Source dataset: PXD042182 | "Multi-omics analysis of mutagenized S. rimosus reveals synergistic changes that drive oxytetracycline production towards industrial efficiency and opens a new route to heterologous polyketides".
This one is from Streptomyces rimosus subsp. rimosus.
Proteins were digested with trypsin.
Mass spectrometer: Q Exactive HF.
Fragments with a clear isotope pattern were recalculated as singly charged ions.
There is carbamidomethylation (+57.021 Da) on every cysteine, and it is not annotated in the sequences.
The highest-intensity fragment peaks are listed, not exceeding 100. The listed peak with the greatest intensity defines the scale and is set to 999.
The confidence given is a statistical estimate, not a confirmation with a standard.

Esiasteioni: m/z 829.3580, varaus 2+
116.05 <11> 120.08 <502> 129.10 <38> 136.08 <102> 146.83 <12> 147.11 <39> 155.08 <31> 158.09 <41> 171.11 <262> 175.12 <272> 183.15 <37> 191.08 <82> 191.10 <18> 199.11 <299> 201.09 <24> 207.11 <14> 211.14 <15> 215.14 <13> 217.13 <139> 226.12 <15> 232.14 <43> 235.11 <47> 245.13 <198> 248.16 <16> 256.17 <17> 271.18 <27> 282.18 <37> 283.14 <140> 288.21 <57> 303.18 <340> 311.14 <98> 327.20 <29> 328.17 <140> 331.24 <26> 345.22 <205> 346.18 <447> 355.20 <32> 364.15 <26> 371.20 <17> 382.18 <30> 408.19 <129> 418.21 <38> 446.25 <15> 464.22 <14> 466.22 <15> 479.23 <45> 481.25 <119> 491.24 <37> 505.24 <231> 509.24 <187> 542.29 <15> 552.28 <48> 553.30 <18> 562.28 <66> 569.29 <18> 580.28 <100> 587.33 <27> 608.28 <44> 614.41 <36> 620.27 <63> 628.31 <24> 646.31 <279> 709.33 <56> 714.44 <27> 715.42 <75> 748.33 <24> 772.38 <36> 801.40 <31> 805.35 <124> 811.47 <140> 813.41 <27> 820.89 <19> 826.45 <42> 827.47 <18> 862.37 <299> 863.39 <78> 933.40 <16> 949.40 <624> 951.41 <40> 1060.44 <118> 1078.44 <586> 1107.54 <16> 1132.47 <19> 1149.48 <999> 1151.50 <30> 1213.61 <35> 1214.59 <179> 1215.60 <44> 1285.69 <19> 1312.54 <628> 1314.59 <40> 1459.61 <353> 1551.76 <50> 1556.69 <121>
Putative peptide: TPFYAESGGQDSDAGR [99%]
Precursor error: -0.1 ppm; Cleavages seen: 13 of 15; Residues whose order the peaks leave open: T1-P2, Q10-D11
Fragment ions: 120.08 -> immonium F, 136.08 -> immonium Y, 158.09 -> y1-NH3, 171.11 -> a2, 175.12 -> y1, 199.11 -> b2, 201.09 -> AE internal, 207.11 -> YA-CO internal, 217.13 -> PF-CO internal, 232.14 -> y2, 235.11 -> YA internal, 245.13 -> PF internal, 283.14 -> FY-CO internal, 303.18 -> y3, 311.14 -> FY internal, 328.17 -> b3-H2O, 346.18 -> b3, 364.15 -> YAE internal, 382.18 -> FYA internal, 408.19 -> PFY internal, 418.21 -> y4, 481.25 -> a4, 505.24 -> y5, 509.24 -> b4, 552.28 -> a5, 580.28 -> b5, 748.33 -> y7, 805.35 -> y8, 862.37 -> y9, 949.40 -> y10, 1060.44 -> y11-H2O, 1078.44 -> y11, 1149.48 -> y12, 1312.54 -> y13, 1459.61 -> y14